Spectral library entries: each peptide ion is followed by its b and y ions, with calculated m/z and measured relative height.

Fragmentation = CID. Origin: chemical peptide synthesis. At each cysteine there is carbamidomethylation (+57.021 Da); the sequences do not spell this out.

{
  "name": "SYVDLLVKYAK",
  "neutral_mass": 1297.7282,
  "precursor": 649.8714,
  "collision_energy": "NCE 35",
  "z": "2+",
  "mzs": [218.150, 251.103, 350.171, 361.234, 381.213, 417.776, 465.198, 475.289, 509.308, 524.824, 541.300, 578.282, 606.355, 608.377, 691.366, 721.461, 790.435, 834.545, 918.529, 949.572, 1048.640, 1081.593, 1152.630],
  "intensities": [94, 409, 117, 133, 579, 160, 233, 242, 486, 972, 56, 366, 433, 744, 340, 627, 279, 491, 236, 999, 637, 173, 317],
  "assignment": ["y2", "b2", "b3", "y6(2+)", "y3", "y7(2+)", "b4", "y8(2+)", "y4", "y9(2+)", "b9(2+)", "b5", "y10(2+)", "y5", "b6", "y6", "b7", "y7", "b8", "y8", "y9", "b9", "b10"]
}

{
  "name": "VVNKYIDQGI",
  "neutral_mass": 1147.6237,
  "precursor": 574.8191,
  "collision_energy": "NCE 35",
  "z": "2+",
  "mzs": [189.123, 199.144, 313.187, 317.182, 359.218, 416.732, 432.209, 441.282, 475.751, 480.761, 509.272, 525.285, 545.293, 604.345, 708.356, 717.429, 832.456, 836.451, 950.494, 960.515, 1017.536, 1049.563],
  "intensities": [60, 129, 60, 72, 1, 20, 553, 113, 23, 82, 122, 36, 94, 91, 184, 999, 185, 80, 597, 216, 89, 16],
  "assignment": ["y2", "b2", "b3", "y3", "b6(2+)", "b7(2+)", "y4", "b4", "y8(2+)", "b8(2+)", "b9(2+)", "y9(2+)", "y5", "b5", "y6", "b6", "b7", "y7", "y8", "b8", "b9", "y9"]
}

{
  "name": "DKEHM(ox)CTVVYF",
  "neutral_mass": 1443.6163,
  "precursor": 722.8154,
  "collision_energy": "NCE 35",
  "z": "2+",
  "mzs": [244.129, 329.137, 329.150, 373.172, 409.152, 428.218, 459.676, 509.210, 510.231, 527.286, 536.733, 558.744, 601.254, 628.334, 640.276, 657.266, 665.302, 788.365, 817.297, 918.344, 935.400, 1017.413, 1072.459, 1116.481, 1201.502, 1279.545],
  "intensities": [8, 310, 310, 10, 10, 46, 19, 189, 48, 34, 46, 717, 33, 15, 999, 38, 87, 24, 13, 30, 31, 295, 13, 629, 16, 8],
  "assignment": ["b2", "b5(2+)", "y2", "b3", "b6(2+)", "y3", "b7(2+)", "b8(2+)", "b4", "y4", "y8(2+)", "b9(2+)", "y9(2+)", "y5", "b10(2+)", "b5", "y10(2+)", "y6", "b6", "b7", "y7", "b8", "y8", "b9", "y9", "b10"]
}

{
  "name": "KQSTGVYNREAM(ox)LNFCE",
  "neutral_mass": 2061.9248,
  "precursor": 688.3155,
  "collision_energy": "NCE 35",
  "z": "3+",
  "mzs": [223.124, 257.161, 301.169, 308.091, 344.193, 382.701, 445.241, 455.159, 502.262, 517.773, 569.202, 582.294, 593.255, 601.330, 617.812, 650.276, 682.286, 691.330, 731.808, 747.872, 764.394, 781.342, 804.894, 829.322, 860.377, 878.428, 878.437, 900.359, 958.443, 967.922, 1029.402, 1034.538, 1163.580, 1185.503, 1299.546, 1462.609, 1618.699],
  "intensities": [3, 3, 5, 178, 2, 5, 5, 133, 10, 44, 85, 55, 14, 35, 129, 33, 16, 8, 9, 398, 13, 4, 662, 34, 8, 999, 999, 61, 584, 33, 9, 2, 1, 2, 1, 14, 1],
  "assignment": ["b4(2+)", "b2", "b6(2+)", "y2", "b3", "b7(2+)", "b4", "y3", "b5", "b9(2+)", "y4", "b10(2+)", "y9(2+)", "b6", "b11(2+)", "y10(2+)", "y5", "b12(2+)", "y11(2+)", "b13(2+)", "b7", "y12(2+)", "b14(2+)", "y6", "y14(2+)", "b15(2+)", "b8", "y7", "b16(2+)", "y16(2+)", "y8", "b9", "b10", "y9", "y10", "y11", "y13"]
}

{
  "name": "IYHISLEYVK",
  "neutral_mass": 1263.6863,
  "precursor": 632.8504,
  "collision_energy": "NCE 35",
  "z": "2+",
  "mzs": [246.181, 277.155, 326.189, 364.211, 369.705, 409.245, 414.214, 426.247, 428.732, 494.777, 510.263, 527.298, 538.287, 559.798, 576.308, 614.330, 651.371, 727.414, 738.403, 851.487, 856.456, 988.546, 1019.520, 1118.588, 1151.609],
  "intensities": [10, 13, 1, 1, 1, 45, 245, 1, 1, 999, 6, 87, 30, 3, 172, 26, 40, 14, 366, 308, 39, 152, 31, 44, 8],
  "assignment": ["y2", "b2", "y5(2+)", "b6(2+)", "y6(2+)", "y3", "b3", "y7(2+)", "b7(2+)", "y8(2+)", "b8(2+)", "b4", "y4", "b9(2+)", "y9(2+)", "b5", "y5", "b6", "y6", "y7", "b7", "y8", "b8", "b9", "y9"]
}

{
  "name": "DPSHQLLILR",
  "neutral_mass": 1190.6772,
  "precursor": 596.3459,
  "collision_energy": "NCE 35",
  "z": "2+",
  "mzs": [175.119, 213.087, 283.122, 288.203, 300.119, 314.231, 339.664, 378.261, 396.206, 401.287, 437.178, 446.790, 490.306, 514.371, 538.832, 565.237, 627.455, 678.321, 755.514, 791.405, 892.573, 904.489, 979.605, 1017.573, 1076.657],
  "intensities": [6, 11, 8, 15, 8, 4, 3, 6, 9, 28, 13, 131, 100, 41, 999, 35, 54, 37, 60, 15, 23, 8, 15, 14, 2],
  "assignment": ["y1", "b2", "b5(2+)", "y2", "b3", "y5(2+)", "b6(2+)", "y6(2+)", "b7(2+)", "y3", "b4", "y7(2+)", "y8(2+)", "y4", "y9(2+)", "b5", "y5", "b6", "y6", "b7", "y7", "b8", "y8", "b9", "y9"]
}

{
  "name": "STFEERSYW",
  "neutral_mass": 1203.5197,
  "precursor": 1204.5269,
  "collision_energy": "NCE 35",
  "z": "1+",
  "mzs": [368.160, 455.193, 465.198, 594.241, 611.294, 740.336, 750.342, 837.374, 869.379, 1000.437, 1016.447, 1117.495],
  "intensities": [10, 20, 43, 132, 437, 999, 347, 159, 41, 239, 91, 61],
  "assignment": ["y2", "y3", "b4", "b5", "y4", "y5", "b6", "b7", "y6", "b8", "y7", "y8"]
}

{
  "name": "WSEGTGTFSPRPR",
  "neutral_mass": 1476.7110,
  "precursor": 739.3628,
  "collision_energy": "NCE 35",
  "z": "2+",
  "mzs": [272.172, 274.119, 380.217, 403.161, 428.273, 459.251, 460.183, 509.775, 525.326, 538.286, 561.230, 602.807, 612.358, 618.252, 646.323, 652.307, 719.299, 759.426, 860.474, 866.368, 917.495, 953.400, 1018.543, 1050.453, 1075.564, 1204.607, 1206.554, 1291.639, 1303.607],
  "intensities": [136, 62, 18, 40, 33, 76, 39, 91, 168, 999, 51, 269, 233, 54, 111, 44, 87, 94, 45, 49, 121, 16, 9, 14, 36, 25, 193, 16, 46],
  "assignment": ["y2", "b2", "y6(2+)", "b3", "y3", "y8(2+)", "b4", "y9(2+)", "y4", "y10(2+)", "b5", "y11(2+)", "y5", "b6", "y12(2+)", "b12(2+)", "b7", "y6", "y7", "b8", "y8", "b9", "y9", "b10", "y10", "y11", "b11", "y12", "b12"]
}

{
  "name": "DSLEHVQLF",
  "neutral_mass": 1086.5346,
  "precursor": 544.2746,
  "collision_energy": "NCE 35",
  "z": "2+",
  "mzs": [166.086, 203.066, 279.170, 291.630, 316.150, 322.182, 341.164, 405.193, 407.229, 443.245, 445.193, 461.735, 486.761, 506.297, 582.252, 643.356, 681.320, 772.399, 809.379, 885.483, 922.463, 972.515],
  "intensities": [229, 12, 421, 1, 10, 2, 9, 55, 53, 56, 25, 749, 9, 28, 33, 58, 114, 55, 808, 42, 999, 1],
  "assignment": ["y1", "b2", "y2", "b5(2+)", "b3", "y5(2+)", "b6(2+)", "b7(2+)", "y3", "y7(2+)", "b4", "b8(2+)", "y8(2+)", "y4", "b5", "y5", "b6", "y6", "b7", "y7", "b8", "y8"]
}

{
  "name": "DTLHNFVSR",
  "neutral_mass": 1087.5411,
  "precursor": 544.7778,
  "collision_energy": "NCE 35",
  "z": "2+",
  "mzs": [175.119, 217.082, 234.116, 254.648, 262.151, 291.138, 311.669, 330.166, 361.219, 380.198, 414.206, 436.741, 457.722, 467.225, 487.264, 508.288, 581.268, 622.331, 728.336, 759.390, 827.405, 872.474, 914.437, 973.521],
  "intensities": [29, 48, 13, 1, 93, 4, 2, 6, 107, 999, 3, 518, 12, 209, 524, 270, 84, 818, 61, 545, 66, 68, 17, 1],
  "assignment": ["y1", "b2", "b4(2+)", "y4(2+)", "y2", "b5(2+)", "y5(2+)", "b3", "y3", "y6(2+)", "b7(2+)", "y7(2+)", "b8(2+)", "b4", "y8(2+)", "y4", "b5", "y5", "b6", "y6", "b7", "y7", "b8", "y8"]
}

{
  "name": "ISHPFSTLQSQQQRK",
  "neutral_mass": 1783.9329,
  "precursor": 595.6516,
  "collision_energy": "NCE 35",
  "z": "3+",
  "mzs": [201.123, 216.140, 218.121, 280.169, 303.214, 338.182, 344.198, 387.714, 431.272, 435.235, 442.237, 451.744, 506.267, 508.286, 559.331, 602.326, 669.336, 675.860, 677.841, 687.390, 724.386, 770.383, 774.422, 792.916, 819.921, 836.432, 883.467, 902.480, 1011.526, 1015.564, 1203.644, 1350.712],
  "intensities": [4, 1, 1, 1, 9, 65, 1, 3, 5, 1, 3, 4, 7, 3, 16, 12, 3, 53, 1, 5, 999, 5, 15, 69, 18, 32, 4, 9, 4, 2, 1, 1],
  "assignment": ["b2", "y3(2+)", "b4(2+)", "y4(2+)", "y2", "b3", "y5(2+)", "y6(2+)", "y3", "b4", "b8(2+)", "y7(2+)", "b9(2+)", "y8(2+)", "y4", "y10(2+)", "b6", "y11(2+)", "b12(2+)", "y5", "y12(2+)", "b7", "y6", "y13(2+)", "b14(2+)", "y14(2+)", "b8", "y7", "b9", "y8", "y10", "y11"]
}